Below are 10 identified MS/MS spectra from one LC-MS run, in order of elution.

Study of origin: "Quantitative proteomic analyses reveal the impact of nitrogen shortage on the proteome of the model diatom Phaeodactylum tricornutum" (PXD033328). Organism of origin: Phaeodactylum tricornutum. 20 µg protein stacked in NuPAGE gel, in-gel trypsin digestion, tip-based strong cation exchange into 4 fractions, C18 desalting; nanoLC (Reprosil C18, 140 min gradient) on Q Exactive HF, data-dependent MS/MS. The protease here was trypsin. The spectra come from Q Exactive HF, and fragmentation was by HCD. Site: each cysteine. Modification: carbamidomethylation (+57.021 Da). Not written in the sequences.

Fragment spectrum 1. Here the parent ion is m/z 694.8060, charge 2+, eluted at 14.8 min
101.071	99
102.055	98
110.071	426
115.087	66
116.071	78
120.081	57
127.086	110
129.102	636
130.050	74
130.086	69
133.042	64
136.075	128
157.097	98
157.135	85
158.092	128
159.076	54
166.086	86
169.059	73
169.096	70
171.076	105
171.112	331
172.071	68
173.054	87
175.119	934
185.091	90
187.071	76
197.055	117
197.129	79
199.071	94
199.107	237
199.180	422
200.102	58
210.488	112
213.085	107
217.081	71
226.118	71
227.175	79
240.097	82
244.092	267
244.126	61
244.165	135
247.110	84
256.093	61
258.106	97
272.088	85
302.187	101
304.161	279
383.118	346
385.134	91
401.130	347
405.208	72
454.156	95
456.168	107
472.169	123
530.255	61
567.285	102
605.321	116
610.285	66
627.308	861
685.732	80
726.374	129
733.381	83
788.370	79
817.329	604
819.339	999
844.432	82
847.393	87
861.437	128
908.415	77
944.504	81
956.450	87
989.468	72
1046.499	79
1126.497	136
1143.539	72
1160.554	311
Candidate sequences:
1. TPSM(ox)DDVPPEER: secure, 99%
Modifications: oxidation on M4
Calculated mass: 1387.5926 Da
Protein's organism: Phaeodactylum tricornutum
Interpreted peaks: y1 +R (175.119), y2 +E (304.161), y4 +PE (530.255), y5 +P (627.308), y6 +V (726.374), b2 +TP (199.107), y1-NH3 (158.092), y5-NH3 (610.285), y10-CH4SO (1126.497), a2 (171.112), imm. E (102.055)

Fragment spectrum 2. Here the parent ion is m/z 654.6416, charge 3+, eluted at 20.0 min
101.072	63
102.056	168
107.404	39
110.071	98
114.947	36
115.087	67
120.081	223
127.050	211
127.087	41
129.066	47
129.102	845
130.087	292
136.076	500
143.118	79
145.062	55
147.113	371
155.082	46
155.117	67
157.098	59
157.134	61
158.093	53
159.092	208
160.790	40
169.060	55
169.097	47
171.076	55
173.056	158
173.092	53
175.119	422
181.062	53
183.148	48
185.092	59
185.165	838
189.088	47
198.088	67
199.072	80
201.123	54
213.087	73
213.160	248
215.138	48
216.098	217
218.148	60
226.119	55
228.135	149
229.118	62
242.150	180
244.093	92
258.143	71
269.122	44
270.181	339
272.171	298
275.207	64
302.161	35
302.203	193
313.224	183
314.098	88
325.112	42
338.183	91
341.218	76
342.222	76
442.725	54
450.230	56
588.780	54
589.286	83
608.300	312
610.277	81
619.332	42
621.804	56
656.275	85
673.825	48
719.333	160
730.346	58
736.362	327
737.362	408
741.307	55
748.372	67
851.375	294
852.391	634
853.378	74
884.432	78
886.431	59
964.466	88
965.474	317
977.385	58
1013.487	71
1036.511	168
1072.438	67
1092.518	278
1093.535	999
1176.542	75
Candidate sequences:
1. GDTNEVGIYEHEDEVKK: probable, 90%
Modifications: none
Calculated mass: 1960.9014 Da
Protein's organism: Phaeodactylum tricornutum
Interpreted peaks: y1 +K (147.113), y2 +K (275.207), y7 (884.432), y7(2+) (442.725), y8 +E (1013.487), y9 +Y (1176.542), y9(2+) (588.780), y11(2+) +GI (673.825), b2 +GD (173.056), y1-H2O (129.102), y1-NH3 (130.087), y15-H2O(2+) (886.431), a2 (145.062), imm. E (102.056), imm. H (110.071), imm. Y (136.076)

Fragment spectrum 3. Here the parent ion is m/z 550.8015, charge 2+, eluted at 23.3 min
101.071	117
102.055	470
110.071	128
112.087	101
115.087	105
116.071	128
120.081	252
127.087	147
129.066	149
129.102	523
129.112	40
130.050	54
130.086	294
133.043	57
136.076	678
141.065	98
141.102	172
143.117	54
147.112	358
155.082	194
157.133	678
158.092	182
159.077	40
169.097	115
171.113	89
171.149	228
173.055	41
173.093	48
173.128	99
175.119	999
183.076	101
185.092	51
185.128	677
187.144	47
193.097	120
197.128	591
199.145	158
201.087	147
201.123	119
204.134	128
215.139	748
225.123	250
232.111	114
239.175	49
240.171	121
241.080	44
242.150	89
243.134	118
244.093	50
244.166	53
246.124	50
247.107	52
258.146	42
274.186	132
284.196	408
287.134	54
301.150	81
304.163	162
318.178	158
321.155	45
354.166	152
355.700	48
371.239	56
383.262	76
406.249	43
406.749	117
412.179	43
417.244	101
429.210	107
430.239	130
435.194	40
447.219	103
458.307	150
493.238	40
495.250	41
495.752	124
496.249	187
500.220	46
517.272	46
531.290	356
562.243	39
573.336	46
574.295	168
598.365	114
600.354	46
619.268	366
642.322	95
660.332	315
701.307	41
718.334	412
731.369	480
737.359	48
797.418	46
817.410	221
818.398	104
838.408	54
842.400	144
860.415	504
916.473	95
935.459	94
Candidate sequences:
1. AIVVVGDENGK: secure, 99%
Modifications: none
Calculated mass: 1099.5873 Da
Protein's organism: Phaeodactylum tricornutum
Interpreted peaks: y1 +K (147.112), y2 +G (204.134), y3 +N (318.178), y4 +E (447.219), y5 +D (562.243), y6 +G (619.268), y7 +V (718.334), y8 +V (817.410), y9 +V (916.473), b2 +AI (185.128), b3 +V (284.196), b4 +V (383.262), y1-H2O (129.102), y1-NH3 (130.086), y3-NH3 (301.150), y4-H2O (429.210), y7-NH3 (701.307), a2 (157.133), imm. E (102.055)
Probable second peptide in the scan: ELEAENLER/2 at m/z 551.77, with y1 (175.119), b2 (243.134), y2 (304.163), y3 (417.244), y4 (531.290), y5 (660.332), y6 (731.369)

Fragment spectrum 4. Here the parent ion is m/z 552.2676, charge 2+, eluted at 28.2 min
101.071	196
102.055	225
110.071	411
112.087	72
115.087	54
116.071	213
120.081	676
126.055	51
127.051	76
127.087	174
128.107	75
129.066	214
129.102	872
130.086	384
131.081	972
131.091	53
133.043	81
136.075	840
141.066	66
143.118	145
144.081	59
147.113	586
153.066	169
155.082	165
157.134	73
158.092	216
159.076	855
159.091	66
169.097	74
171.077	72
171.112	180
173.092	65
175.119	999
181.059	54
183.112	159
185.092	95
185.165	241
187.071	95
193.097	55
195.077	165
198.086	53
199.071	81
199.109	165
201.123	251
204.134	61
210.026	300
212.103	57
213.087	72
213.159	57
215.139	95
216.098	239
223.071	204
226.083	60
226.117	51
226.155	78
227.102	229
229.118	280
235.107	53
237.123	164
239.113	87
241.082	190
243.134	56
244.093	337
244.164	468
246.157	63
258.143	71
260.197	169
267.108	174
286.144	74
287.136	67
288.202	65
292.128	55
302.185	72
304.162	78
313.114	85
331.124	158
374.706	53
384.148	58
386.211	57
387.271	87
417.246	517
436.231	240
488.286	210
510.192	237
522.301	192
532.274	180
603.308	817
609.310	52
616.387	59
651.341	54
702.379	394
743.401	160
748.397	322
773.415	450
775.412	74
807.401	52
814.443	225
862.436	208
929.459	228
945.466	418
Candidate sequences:
1. SAGDAVADLER: secure, 99%
Modifications: none
Calculated mass: 1102.5255 Da
Protein's organism: Phaeodactylum tricornutum
Interpreted peaks: y1 +R (175.119), y2 +E (304.162), y3 +L (417.246), y4 +D (532.274), y5 +A (603.308), y6 +V (702.379), y7 +A (773.415), y9 +GD (945.466), b2 +SA (159.076), b3 +G (216.098), b4 +D (331.124), y1-NH3 (158.092), y2-NH3 (287.136), b2-H2O (141.066), b3-H2O (198.086), b4-H2O (313.114), b5-H2O (384.148), a2 (131.081), internal AGD (244.093), imm. E (102.055), imm. R-NH3 (112.087)

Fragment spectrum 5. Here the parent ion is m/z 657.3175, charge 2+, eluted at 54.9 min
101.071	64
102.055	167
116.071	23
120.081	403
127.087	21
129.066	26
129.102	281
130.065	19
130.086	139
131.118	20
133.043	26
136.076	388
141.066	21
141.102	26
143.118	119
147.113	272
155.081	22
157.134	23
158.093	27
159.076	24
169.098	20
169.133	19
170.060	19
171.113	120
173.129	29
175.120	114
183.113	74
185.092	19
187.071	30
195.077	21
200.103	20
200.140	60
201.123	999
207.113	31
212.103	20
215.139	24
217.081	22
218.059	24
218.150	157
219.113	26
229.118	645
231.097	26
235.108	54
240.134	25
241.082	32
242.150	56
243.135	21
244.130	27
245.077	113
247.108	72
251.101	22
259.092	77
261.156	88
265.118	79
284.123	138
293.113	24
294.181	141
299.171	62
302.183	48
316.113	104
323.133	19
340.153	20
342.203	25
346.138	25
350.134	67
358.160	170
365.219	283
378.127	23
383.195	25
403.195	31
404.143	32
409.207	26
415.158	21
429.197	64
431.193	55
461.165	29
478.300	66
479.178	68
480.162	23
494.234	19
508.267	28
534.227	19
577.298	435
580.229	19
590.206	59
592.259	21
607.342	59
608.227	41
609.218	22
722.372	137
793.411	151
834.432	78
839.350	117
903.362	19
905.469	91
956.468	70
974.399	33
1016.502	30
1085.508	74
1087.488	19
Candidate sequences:
1. VEEYADEIFAK: secure, 99%
Modifications: none
Calculated mass: 1312.6187 Da
Protein's organism: Phaeodactylum tricornutum
Interpreted peaks: y1 +K (147.113), y2 +A (218.150), y3 +F (365.219), y4 +I (478.300), y5 +E (607.342), y6 +D (722.372), y7 +A (793.411), y8 +Y (956.468), y9 +E (1085.508), b2 +VE (229.118), b3 +E (358.160), b5 +YA (592.259), y1-H2O (129.102), y1-NH3 (130.086), y2-H2O (200.140), b3-H2O (340.153), a2 (201.123), internal AD-CO (159.076), internal AD (187.071), internal YA-CO (207.113), internal EI-CO (215.139), internal DE-CO (217.081), internal FA (219.113), internal EE-CO (231.097), internal YA (235.108), internal EE-H2O (241.082), internal EI (243.135), internal DE (245.077), internal EE (259.092), internal EY-CO (265.118), internal EY (293.113), internal ADE (316.113), internal YAD (350.134), internal ADEI (429.197), internal EYAD (479.178), imm. E (102.055), imm. F (120.081), imm. Y (136.076)

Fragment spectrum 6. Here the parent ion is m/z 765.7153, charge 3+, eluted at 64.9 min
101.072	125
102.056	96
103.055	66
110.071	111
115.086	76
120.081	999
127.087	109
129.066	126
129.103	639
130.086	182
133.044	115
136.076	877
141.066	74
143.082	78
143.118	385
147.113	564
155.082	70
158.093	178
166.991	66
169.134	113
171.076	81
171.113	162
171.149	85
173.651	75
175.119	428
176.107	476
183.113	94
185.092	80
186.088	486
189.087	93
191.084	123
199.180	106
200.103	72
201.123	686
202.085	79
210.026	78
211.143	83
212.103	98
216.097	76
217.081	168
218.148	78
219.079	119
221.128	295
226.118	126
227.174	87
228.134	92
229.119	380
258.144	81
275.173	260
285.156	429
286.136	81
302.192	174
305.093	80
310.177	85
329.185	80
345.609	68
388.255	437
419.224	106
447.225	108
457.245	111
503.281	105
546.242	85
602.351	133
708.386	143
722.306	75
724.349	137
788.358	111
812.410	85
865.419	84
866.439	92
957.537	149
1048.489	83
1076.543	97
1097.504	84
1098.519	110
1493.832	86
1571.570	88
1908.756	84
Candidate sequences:
1. NAVVQGTAVEYSGSGCLVDIGAK: probable, 90%
Modifications: only the fixed ones
Calculated mass: 2294.1213 Da
Protein's organism: Phaeodactylum tricornutum
Interpreted peaks: y1 +K (147.113), y2 +A (218.148), y3 +G (275.173), y4 +I (388.255), y5 +D (503.281), y6 +V (602.351), y11 (1076.543), b2 +NA (186.088), b3 +V (285.156), y1-H2O (129.103), y1-NH3 (130.086), y2-NH3 (201.123), y3-NH3 (258.144), a2 (158.093), internal SGC (305.093), internal GTAV (329.185), imm. Q (101.072), imm. E (102.056), imm. C(cam) (133.044), imm. Y (136.076)

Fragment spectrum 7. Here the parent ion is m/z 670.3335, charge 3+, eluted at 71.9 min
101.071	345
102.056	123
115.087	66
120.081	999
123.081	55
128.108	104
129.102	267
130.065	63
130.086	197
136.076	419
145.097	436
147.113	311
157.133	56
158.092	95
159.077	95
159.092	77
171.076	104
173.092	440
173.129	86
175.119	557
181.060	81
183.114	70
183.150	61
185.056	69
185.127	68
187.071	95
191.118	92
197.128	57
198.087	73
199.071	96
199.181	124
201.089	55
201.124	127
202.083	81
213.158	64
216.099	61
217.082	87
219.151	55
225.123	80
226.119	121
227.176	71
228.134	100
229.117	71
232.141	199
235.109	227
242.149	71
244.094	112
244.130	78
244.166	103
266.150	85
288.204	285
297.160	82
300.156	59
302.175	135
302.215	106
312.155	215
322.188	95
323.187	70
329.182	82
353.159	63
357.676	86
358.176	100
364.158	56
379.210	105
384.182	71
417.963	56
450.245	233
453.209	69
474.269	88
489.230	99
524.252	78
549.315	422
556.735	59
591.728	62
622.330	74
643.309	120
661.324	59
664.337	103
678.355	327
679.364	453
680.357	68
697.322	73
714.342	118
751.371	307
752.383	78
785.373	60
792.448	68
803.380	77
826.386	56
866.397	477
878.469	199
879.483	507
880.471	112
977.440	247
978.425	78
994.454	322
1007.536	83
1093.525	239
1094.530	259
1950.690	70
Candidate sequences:
1. TAASSAATAAIVQDSDVAFGR: secure, 99%
Modifications: none
Calculated mass: 2007.9861 Da
Protein's organism: Phaeodactylum tricornutum
Interpreted peaks: y1 +R (175.119), y2 +G (232.141), y3 +F (379.210), y4 +A (450.245), y5 +V (549.315), y6 +D (664.337), y7 +S (751.371), y8 +D (866.397), y9 +Q (994.454), y10 +V (1093.525), b2 +TA (173.092), b3 +A (244.130), b6 +SSA (489.230), b8 +AT (661.324), b10 +AA (803.380), y1-NH3 (158.092), y9-NH3 (977.440), y15-NH3(2+) (752.383), b3-H2O (226.119), b8-H2O (643.309), b9-H2O (714.342), b10-H2O (785.373), a2 (145.097), imm. Q (101.071), imm. F (120.081), y10 iso1 (1094.530)

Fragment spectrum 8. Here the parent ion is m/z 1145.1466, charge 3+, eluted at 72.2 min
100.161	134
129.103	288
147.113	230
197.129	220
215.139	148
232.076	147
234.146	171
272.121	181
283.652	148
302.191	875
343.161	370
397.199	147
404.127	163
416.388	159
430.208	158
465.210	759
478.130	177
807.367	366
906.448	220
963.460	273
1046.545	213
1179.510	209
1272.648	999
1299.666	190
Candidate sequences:
1. VGDAVCLGCVAQSCLTCDQCESGVDNLCASK: probable, 90%
Modifications: only the fixed ones
Calculated mass: 3432.4183 Da
Protein's organism: Phaeodactylum tricornutum
Interpreted peaks: y1 +K (147.113), y2 +S (234.146), y4 +CA (465.210), y7 +DNL (807.367), y8 +V (906.448), y9 +G (963.460), y11 +ES (1179.510), b3 +VGD (272.121), b4 +A (343.161), a2 (129.103), internal LT-H2O (197.129), internal LT (215.139), internal CA (232.076)

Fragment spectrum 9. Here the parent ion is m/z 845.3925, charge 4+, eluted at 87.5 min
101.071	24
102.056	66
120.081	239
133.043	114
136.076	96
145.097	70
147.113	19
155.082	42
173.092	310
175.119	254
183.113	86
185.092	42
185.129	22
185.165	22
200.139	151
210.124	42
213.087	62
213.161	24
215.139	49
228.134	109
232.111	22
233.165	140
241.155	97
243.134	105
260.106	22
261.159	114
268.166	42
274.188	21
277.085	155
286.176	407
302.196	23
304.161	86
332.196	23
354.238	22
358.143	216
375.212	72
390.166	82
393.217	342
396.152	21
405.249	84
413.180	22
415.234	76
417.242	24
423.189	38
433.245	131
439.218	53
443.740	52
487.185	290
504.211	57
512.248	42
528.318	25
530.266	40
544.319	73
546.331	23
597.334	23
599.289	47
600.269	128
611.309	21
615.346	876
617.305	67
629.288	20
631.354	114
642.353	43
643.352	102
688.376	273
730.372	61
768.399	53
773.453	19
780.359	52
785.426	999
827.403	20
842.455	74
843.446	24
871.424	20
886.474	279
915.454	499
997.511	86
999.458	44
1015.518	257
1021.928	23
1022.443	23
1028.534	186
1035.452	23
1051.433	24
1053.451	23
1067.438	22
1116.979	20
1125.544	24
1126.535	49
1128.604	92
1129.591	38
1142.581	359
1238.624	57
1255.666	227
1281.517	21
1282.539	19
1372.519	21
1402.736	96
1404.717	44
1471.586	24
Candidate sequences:
1. QVM(ox)ELYTEDGM(ox)DRPFFCVIETPGSGNVVR: probable, 90%
Modifications: oxidation on M3 and oxidation on M11
Calculated mass: 3377.5366 Da
Protein's organism: Phaeodactylum tricornutum
Interpreted peaks: y1 +R (175.119), y2 +V (274.188), y5 +GNV (544.319), y6 +S (631.354), y7 +G (688.376), y8 +P (785.426), y8(2+) (393.217), y9 +T (886.474), y9(2+) (443.740), y10 +E (1015.518), y11 +I (1128.604), b2 +QV (228.134), b4 +M(ox)E (504.211), b5 +L (617.305), b6 +Y (780.359), y8-NH3 (768.399), y10-H2O (997.511), b2-H2O (210.124), b3-NH3 (358.143), b4-NH3 (487.185), b5-H2O (599.289), b5-NH3 (600.269), b17-H2O(2+) (1067.438), b18-H2O(2+) (1116.979), a1 (101.071), a2 (200.139), internal PG (155.082), internal VI-CO (185.165), internal VI (213.161), internal EL-CO (215.139), internal CV-CO (232.111), internal EL (243.134), internal CV (260.106), internal M(ox)E (277.085), internal M(ox)EL (390.166), internal PGSGN (413.180), internal PGSGNV (512.248), imm. E (102.056), imm. F (120.081), imm. C(cam) (133.043), imm. Y (136.076)
Probable second peptide in the scan: TALFLNLANDPTIER/2 at m/z 844.45, with b2 (173.092), b3 (286.176), y2 (304.161), b4 (433.245), b5 (546.331), y5 (615.346), y6 (730.372), b7 (773.453), y8 (915.454), y9 (1028.534), y10 (1142.581), y11 (1255.666), y12 (1402.736)

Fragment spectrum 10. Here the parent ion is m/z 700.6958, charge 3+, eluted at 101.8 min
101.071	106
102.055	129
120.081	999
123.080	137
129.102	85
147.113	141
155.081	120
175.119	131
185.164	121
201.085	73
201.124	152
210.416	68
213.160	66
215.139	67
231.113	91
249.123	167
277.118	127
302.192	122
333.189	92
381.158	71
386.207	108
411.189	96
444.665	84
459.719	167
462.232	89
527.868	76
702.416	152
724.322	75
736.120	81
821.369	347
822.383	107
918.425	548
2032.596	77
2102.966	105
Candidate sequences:
1. IVVNGPAGVFEVPPFDEGTR: probable, 90%
Modifications: none
Calculated mass: 2099.0688 Da
Protein's organism: Phaeodactylum tricornutum
Interpreted peaks: y1 +R (175.119), y3 +GT (333.189), y4 +E (462.232), y6 +FD (724.322), y7 +P (821.369), y7(2+) (411.189), y8 +P (918.425), y8(2+) (459.719), b2 +IV (213.160), a2 (185.164), internal GP (155.081), internal FE-CO (249.123), internal FE (277.118), imm. E (102.055), imm. F (120.081)